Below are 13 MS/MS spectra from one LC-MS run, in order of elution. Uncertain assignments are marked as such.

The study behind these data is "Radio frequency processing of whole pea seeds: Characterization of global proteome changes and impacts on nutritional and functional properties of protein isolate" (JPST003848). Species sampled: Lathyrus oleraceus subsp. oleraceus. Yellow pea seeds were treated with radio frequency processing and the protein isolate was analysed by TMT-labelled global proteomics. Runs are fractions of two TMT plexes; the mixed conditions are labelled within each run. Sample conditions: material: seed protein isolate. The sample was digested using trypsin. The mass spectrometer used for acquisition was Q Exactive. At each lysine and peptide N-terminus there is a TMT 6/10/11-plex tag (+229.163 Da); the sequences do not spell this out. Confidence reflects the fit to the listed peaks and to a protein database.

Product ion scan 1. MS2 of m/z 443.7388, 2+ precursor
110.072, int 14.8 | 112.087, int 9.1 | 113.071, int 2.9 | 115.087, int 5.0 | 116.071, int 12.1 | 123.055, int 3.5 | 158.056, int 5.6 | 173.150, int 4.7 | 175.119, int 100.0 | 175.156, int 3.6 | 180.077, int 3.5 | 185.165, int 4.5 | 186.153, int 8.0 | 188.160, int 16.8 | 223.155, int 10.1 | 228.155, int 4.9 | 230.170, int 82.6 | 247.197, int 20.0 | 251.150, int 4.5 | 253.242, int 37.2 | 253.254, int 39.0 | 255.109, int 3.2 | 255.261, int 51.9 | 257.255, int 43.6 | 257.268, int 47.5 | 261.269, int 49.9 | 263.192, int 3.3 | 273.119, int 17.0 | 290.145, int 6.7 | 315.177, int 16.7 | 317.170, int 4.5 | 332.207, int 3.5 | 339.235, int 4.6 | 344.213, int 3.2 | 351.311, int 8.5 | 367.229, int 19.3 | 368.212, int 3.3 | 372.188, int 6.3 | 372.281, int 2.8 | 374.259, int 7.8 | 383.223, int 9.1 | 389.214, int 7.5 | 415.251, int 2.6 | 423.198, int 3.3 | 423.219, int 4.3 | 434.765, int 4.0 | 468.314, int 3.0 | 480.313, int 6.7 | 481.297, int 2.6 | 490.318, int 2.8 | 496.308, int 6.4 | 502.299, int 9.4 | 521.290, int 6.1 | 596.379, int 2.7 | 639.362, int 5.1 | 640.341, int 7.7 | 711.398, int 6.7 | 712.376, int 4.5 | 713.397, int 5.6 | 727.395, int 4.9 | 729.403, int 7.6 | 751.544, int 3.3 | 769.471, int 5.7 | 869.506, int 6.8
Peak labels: no assignments
Peptide: none found

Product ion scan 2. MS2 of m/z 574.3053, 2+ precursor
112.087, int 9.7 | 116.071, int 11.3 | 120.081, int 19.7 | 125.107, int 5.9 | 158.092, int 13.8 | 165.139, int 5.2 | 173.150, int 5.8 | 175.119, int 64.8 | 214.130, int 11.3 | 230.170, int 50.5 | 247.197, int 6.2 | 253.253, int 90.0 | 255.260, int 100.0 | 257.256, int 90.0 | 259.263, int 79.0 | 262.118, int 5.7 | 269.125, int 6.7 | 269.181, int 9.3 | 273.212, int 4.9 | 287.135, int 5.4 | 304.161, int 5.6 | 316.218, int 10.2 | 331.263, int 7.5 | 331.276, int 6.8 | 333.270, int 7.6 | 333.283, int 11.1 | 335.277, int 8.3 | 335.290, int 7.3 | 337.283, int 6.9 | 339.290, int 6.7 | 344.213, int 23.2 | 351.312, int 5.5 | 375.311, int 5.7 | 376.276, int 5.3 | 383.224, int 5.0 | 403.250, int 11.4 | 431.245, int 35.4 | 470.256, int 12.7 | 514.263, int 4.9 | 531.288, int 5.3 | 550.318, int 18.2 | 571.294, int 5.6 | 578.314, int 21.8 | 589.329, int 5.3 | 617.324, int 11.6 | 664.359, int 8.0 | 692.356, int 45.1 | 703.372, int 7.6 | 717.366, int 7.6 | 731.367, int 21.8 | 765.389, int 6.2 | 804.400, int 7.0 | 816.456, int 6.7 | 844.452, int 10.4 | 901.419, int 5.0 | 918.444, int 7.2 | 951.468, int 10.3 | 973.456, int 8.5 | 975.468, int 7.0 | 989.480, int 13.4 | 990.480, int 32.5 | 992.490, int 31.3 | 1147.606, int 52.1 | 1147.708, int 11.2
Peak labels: no assignments
Peptide: no peptide assigned

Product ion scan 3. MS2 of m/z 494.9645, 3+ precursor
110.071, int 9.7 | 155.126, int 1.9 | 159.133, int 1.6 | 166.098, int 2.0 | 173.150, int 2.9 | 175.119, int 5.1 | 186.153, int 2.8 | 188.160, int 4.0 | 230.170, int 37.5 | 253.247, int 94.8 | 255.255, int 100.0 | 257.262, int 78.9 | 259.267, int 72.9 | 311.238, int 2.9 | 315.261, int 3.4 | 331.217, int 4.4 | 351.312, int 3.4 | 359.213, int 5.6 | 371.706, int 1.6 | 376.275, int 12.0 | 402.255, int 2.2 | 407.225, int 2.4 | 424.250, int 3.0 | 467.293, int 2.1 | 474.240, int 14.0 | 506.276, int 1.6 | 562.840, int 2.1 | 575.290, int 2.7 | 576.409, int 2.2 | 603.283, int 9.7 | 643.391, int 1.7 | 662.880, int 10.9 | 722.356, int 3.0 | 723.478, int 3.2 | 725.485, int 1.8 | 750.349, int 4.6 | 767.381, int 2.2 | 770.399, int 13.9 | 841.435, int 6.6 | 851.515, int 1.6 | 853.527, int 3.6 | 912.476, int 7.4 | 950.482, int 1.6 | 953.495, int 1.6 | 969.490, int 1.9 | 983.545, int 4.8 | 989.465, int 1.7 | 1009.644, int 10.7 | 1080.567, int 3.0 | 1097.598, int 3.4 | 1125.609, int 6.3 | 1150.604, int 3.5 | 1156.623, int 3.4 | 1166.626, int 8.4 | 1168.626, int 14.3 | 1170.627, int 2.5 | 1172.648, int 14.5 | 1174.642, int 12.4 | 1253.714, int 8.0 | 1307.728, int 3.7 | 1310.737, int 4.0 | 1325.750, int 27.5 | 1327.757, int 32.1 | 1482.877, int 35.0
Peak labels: no assignments
Peptide: no reliable match

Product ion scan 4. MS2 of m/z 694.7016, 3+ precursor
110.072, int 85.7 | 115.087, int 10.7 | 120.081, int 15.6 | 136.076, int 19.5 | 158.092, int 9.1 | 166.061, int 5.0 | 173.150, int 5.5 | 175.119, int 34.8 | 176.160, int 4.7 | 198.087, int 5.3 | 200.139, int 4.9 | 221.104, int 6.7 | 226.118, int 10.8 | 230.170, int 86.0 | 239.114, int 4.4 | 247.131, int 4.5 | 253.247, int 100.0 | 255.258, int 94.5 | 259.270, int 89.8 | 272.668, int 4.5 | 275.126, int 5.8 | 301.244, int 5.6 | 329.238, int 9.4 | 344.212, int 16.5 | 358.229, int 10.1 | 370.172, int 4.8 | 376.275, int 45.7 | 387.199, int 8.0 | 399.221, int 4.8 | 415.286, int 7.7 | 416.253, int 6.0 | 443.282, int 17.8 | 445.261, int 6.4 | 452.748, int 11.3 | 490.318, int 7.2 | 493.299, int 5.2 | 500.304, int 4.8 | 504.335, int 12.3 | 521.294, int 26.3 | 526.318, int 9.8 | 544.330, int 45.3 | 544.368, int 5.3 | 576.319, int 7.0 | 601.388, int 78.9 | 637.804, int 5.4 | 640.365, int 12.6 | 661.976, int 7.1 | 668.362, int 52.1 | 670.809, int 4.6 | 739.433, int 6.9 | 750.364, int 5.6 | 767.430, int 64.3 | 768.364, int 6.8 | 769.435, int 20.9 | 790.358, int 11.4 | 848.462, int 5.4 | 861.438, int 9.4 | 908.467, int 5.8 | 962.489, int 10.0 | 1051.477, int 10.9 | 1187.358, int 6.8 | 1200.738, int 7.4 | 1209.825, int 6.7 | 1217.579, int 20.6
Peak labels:
imm. H 110.07
imm. F 120.08
imm. Y 136.08
tag ion 230.17
b1 358.23
y1 376.28
b5^2 452.75
a2 493.30
y2 504.34
b2 521.29
y3 601.39
a3 640.37
b3 668.36
a4 739.43
b4 767.43
b8-CH4SO 1217.58
Peptide: QYFVHM(ox)DDTVPQK
Chance of being right: 0.75

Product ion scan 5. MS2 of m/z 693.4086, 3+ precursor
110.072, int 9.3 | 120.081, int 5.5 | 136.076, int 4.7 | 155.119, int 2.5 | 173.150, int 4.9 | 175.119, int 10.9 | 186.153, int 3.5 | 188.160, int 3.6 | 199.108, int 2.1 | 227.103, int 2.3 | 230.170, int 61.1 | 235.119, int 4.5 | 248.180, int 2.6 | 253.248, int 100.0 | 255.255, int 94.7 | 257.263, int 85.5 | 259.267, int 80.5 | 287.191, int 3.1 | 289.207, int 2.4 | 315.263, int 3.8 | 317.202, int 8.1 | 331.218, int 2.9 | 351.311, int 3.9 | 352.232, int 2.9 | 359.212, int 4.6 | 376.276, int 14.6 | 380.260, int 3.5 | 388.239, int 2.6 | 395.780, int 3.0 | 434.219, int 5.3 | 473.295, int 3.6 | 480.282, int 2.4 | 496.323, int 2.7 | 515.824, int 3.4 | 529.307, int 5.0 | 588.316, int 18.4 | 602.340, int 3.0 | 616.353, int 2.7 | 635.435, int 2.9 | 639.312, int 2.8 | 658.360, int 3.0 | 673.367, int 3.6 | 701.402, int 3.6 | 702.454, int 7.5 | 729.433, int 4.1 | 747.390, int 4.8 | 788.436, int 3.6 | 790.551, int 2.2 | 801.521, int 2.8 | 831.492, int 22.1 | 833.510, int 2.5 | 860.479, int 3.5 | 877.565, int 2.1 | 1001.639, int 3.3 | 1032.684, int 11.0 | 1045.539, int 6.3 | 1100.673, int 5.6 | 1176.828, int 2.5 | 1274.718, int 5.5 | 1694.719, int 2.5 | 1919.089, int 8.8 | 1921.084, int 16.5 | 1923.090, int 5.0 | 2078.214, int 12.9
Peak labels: no assignments
Peptide: unassigned
Seems to contain ions of: SVGDLSAADLEGKK (3+), giving y1 376.28, b3 473.30, b4 588.32, b5 701.40, b6 788.44, y3 790.55, y5 1032.68, b9 1045.54

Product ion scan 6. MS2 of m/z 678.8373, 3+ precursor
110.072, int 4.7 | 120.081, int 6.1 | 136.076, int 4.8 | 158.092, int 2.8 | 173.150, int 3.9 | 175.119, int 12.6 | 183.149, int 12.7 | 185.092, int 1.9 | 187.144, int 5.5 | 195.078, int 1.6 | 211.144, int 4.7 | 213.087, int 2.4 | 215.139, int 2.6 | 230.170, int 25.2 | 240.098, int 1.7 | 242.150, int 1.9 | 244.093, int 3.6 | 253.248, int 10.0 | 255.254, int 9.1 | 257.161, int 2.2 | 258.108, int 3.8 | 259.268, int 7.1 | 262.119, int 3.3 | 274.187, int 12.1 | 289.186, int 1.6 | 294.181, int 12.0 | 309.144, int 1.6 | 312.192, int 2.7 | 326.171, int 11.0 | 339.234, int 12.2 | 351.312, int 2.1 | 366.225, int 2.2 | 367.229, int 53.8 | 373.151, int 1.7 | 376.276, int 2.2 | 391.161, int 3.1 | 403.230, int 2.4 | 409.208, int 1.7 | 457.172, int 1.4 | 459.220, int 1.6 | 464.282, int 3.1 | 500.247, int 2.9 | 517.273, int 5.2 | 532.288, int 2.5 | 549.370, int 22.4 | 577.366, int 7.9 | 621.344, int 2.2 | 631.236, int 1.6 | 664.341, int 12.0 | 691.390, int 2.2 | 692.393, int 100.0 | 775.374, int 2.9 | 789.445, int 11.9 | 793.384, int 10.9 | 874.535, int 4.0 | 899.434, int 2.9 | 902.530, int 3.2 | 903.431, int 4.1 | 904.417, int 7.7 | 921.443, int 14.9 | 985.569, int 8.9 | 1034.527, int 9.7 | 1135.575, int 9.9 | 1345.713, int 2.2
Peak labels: no assignments
Peptide: not identified
Seems to contain ions of: HPLDPLTIQEFNEVR (3+), giving y1 175.12, y2 274.19, y3 403.23, b2 464.28, y4 517.27, b3 577.37, y5 664.34, b4 692.39, b5 789.45, y6 793.38, b6 902.53, y7 921.44, y8 1034.53, y9 1135.58, y11 1345.71

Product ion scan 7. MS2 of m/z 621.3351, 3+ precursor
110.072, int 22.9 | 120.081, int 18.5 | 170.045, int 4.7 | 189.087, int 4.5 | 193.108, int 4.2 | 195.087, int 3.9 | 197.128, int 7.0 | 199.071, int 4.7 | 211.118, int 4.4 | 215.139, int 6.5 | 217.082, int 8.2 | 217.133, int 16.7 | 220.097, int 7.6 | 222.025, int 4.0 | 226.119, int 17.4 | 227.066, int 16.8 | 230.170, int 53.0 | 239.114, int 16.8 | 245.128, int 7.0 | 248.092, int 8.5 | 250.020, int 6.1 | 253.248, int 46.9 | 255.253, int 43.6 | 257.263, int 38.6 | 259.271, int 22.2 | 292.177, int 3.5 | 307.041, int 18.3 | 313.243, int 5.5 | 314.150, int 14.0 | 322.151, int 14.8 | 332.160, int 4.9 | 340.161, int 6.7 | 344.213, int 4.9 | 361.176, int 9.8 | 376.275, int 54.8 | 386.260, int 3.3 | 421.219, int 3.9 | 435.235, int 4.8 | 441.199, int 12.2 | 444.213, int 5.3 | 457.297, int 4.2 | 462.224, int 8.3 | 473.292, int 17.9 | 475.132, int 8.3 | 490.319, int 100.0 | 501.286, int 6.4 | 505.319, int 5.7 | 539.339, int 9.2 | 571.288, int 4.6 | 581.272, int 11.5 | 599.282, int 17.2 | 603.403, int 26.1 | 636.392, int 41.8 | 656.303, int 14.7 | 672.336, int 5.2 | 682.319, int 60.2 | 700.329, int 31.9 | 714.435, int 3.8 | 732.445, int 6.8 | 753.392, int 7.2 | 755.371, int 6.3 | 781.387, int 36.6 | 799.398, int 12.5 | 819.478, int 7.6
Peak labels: no assignments
Peptide: no peptide assigned

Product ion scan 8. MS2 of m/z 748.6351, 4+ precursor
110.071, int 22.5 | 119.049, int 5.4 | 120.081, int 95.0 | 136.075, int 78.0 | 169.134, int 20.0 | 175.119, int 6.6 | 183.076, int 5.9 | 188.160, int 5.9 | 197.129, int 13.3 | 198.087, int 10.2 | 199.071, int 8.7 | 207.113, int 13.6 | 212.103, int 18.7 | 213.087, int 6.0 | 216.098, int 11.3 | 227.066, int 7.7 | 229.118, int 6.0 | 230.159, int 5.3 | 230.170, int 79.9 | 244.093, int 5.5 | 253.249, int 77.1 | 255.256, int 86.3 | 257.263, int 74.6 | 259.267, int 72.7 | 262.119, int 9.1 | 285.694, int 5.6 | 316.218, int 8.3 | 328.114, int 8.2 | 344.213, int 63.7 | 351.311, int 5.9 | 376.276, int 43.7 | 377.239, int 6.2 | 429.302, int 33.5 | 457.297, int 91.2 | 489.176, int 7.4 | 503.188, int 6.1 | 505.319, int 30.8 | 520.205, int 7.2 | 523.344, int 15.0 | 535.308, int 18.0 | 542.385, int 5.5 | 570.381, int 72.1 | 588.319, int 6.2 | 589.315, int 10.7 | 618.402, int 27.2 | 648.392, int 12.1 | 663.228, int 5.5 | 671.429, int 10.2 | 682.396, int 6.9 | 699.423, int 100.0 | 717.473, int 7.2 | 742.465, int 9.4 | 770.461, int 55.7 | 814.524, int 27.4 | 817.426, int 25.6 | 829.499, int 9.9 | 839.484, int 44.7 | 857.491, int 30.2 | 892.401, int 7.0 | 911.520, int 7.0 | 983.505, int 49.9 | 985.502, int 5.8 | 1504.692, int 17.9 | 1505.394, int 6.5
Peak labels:
imm. H 110.07
imm. F 120.08
imm. Y 136.08
tag ion 230.17
internal PDD 328.11
y1 376.28
b1 377.24
y2 505.32
b3 535.31
y3 618.40
b4 648.39
internal PDDGYD 663.23
y4 717.47
y5 814.52
b7 983.51
b12 1504.69
Peptide: FTGLYGDHPDDGYDPNALPVIEK
Chance of being right: 0.90
PTMs: only the fixed ones | Precursor error: +1.5 ppm | Explained intensity: 32% | Organism: Pisum sativum | Order not shown by the fragments: T2-G3, Y5-D7, H8-G12, Y13-L18

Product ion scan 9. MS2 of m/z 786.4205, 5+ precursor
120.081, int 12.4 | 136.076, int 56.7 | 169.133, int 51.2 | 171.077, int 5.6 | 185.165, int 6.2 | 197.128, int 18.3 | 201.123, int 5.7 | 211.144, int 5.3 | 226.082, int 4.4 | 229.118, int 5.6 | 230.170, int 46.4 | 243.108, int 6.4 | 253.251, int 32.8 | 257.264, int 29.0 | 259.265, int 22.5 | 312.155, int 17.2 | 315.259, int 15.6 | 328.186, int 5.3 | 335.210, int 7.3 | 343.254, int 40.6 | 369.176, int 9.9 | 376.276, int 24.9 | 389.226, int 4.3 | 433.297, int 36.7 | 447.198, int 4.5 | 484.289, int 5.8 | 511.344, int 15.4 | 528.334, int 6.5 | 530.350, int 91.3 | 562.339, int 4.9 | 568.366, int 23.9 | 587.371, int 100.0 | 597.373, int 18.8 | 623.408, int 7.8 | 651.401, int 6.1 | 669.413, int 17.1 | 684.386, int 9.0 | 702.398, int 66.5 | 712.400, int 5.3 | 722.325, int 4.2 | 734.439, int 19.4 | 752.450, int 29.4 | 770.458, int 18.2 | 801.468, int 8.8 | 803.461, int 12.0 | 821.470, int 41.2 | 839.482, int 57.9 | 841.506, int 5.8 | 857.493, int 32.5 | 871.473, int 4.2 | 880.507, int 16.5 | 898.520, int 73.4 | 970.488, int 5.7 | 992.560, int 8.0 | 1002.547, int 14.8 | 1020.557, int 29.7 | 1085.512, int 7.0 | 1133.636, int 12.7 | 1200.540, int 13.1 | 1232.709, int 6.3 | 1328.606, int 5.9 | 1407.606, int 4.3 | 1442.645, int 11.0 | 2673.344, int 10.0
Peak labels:
imm. F 120.08
tag ion 230.17
y1 376.28
b4-NH3 684.39
y15^2 970.49
b7 1002.55
y8 1133.64
Peptide: ETIQGMIEVGMGGVKFEM(ox)PSQAVETVEAEK
Chance of being right: 0.15
Alternatives: ETIQGMIEVGM(ox)GGVKFEMPSQAVETVEAEK (0.10); LLGRAQGFYAATSQTELDFLMVMNFALFEGK via the M+1 peak (0.10)

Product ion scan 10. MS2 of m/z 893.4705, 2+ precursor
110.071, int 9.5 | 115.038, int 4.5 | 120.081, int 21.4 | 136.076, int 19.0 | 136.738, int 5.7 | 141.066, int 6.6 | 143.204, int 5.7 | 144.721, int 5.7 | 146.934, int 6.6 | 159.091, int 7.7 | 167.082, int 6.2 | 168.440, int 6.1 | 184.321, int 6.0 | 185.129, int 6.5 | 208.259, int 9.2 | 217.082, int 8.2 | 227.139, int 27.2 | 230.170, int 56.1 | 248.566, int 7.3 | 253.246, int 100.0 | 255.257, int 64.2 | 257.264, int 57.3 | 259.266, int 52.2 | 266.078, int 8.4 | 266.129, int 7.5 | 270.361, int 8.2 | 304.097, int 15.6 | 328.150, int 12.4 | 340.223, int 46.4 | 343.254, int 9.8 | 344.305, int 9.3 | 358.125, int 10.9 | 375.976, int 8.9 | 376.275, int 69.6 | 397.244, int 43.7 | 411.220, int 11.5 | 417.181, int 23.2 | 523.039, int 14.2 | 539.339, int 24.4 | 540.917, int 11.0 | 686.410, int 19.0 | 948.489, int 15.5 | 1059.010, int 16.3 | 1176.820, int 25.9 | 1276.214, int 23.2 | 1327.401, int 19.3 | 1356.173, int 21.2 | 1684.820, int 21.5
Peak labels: no assignments
Peptide: no reliable match

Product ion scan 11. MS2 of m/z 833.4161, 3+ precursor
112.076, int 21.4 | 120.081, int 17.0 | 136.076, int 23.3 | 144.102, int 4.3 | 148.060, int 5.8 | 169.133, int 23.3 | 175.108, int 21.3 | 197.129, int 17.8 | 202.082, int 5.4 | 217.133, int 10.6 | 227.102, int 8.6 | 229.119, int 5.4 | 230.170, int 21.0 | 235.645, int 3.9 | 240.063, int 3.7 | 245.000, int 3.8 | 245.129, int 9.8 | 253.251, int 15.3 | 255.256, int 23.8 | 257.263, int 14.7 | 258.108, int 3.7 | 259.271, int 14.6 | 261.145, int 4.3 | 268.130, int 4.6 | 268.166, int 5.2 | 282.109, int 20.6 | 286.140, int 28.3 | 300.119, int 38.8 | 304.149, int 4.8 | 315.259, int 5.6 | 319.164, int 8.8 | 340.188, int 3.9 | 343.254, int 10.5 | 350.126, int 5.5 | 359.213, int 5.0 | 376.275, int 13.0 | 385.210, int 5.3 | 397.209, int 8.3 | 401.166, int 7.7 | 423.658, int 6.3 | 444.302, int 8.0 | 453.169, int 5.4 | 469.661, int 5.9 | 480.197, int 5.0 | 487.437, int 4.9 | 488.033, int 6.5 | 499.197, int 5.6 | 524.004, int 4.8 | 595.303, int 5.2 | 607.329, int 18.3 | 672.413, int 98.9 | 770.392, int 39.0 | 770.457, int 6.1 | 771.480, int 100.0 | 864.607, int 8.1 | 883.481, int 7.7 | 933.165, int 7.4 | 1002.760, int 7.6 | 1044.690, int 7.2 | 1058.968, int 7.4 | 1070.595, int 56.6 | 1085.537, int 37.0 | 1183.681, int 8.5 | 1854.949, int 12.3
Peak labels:
imm. F 120.08
imm. Y 136.08
y1 148.06
tag ion 230.17
y2 261.15
b1 359.21
b3 607.33
b4 770.39
b5 883.48
b7 1085.54
Peptide: ETFYISDPVIGYTDYPFLE
Chance of being right: 0.80

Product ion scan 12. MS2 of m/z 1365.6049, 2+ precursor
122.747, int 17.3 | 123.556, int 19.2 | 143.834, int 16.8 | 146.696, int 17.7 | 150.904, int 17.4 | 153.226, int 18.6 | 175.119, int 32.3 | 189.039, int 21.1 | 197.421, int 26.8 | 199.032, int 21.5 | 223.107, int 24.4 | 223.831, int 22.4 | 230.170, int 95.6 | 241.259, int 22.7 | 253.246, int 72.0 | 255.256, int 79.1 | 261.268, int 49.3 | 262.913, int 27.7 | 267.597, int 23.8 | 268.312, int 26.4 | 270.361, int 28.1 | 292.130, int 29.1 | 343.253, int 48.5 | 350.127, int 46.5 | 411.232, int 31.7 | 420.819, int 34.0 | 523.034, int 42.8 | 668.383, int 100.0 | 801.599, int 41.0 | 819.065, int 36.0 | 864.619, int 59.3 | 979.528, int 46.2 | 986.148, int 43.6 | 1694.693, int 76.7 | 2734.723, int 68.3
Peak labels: no assignments
Peptide: none found

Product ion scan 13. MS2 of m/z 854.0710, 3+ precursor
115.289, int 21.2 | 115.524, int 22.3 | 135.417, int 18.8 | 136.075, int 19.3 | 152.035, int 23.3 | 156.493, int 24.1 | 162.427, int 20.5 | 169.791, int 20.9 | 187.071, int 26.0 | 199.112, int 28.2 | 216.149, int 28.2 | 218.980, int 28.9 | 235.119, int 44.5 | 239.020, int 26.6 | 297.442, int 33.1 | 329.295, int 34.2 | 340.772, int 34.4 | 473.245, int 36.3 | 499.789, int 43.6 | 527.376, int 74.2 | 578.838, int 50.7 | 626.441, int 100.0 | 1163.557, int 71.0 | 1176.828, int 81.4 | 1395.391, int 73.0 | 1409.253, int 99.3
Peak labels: no assignments
Peptide: not identified